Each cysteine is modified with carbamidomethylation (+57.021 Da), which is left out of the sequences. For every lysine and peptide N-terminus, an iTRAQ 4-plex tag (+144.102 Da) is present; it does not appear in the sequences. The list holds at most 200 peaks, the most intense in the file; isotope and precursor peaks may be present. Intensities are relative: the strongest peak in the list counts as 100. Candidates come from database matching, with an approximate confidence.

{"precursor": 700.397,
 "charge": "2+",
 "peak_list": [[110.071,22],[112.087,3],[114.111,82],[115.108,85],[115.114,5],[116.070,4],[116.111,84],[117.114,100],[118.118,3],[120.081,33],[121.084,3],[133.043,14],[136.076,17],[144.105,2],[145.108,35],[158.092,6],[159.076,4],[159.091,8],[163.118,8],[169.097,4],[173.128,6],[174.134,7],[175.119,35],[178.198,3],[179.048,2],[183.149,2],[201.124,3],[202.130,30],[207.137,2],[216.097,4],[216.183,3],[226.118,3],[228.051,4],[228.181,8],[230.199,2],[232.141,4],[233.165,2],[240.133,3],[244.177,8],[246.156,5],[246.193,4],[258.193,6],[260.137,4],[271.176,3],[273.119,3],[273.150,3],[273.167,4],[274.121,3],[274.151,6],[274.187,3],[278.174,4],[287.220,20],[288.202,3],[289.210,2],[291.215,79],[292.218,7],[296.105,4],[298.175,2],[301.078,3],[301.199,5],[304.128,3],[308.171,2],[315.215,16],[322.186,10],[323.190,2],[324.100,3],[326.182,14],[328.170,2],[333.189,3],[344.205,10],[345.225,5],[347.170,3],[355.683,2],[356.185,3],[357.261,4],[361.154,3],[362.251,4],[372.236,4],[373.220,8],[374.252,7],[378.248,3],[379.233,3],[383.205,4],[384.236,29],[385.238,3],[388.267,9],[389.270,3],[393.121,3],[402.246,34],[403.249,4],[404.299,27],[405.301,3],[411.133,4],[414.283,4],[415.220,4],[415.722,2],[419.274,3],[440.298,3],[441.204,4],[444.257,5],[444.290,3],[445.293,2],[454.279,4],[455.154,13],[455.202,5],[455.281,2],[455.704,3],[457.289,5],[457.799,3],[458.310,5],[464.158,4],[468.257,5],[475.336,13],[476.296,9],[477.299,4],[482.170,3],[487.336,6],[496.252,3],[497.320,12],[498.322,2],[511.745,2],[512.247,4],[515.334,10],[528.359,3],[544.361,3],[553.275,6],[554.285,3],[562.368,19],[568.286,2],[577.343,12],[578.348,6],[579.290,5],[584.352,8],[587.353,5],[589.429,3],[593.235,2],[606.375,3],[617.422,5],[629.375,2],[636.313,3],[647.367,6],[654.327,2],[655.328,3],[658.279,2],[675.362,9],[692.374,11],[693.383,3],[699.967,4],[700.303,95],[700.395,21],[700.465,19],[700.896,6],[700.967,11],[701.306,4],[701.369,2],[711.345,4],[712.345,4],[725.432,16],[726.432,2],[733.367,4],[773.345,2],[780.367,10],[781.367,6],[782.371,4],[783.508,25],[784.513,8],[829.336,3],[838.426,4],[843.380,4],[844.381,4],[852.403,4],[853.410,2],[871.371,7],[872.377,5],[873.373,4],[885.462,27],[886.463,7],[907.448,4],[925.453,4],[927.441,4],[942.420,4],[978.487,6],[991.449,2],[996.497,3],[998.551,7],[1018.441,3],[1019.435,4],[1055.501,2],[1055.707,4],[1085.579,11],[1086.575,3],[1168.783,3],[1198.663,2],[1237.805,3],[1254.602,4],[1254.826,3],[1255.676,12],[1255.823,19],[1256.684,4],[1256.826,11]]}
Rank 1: GISICYSALK (99%)
Calculated monoisotopic mass: 1398.7785 Da | Share of listed intensity explained: 53% | Bond coverage: 9 of 9 | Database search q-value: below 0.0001 | Taxon: Mus musculus | Order not fixed by the main ion series: none
Fragment annotation:
291.215: y1
404.299: y2
475.336: y3
562.368: y4
725.432: y5
885.462: y6
998.551: y7
1085.579: y8
1198.663: y9
202.130: b1
315.215: b2
402.246: b3
515.334: b4
675.362: b5
838.426: b6
925.453: b7
996.497: b8
274.187: y1-17
458.310: y3-17
544.361: y4-18
384.236: b3-18
497.320: b4-18
907.448: b7-18
978.487: b8-18
174.134: a1
287.220: a2
374.252: a3
487.336: a4
647.367: a5
700.395: parent^2
159.076: int. SA
173.128: int. IS-28
201.124: int. IS
274.121: int. IC
296.105: int. CY-28
324.100: int. CY
361.154: int. SIC
393.121: int. CYS-18
411.133: int. CYS
482.170: int. CYSA
133.043: Imm-C(cam)
136.076: Imm-Y
145.108: intact tag
114.111: reporter
115.108: reporter
115.114: reporter
116.111: reporter
117.114: reporter
118.118: reporter iso1
292.218: y1 iso1
385.238: b3-18 iso1
403.249: b3 iso1
405.301: y2 iso1
498.322: b4-18 iso1
700.896: parent^2 iso1
726.432: y5 iso1
886.463: y6 iso1
1086.575: y8 iso1

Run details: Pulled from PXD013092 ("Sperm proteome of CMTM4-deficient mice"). Source species: Mus musculus. Sample conditions: material: sperm; itraq mix: Cmtm4 knockout and wild type. Digestion was done with trypsin. Analysis was carried out on Q Exactive.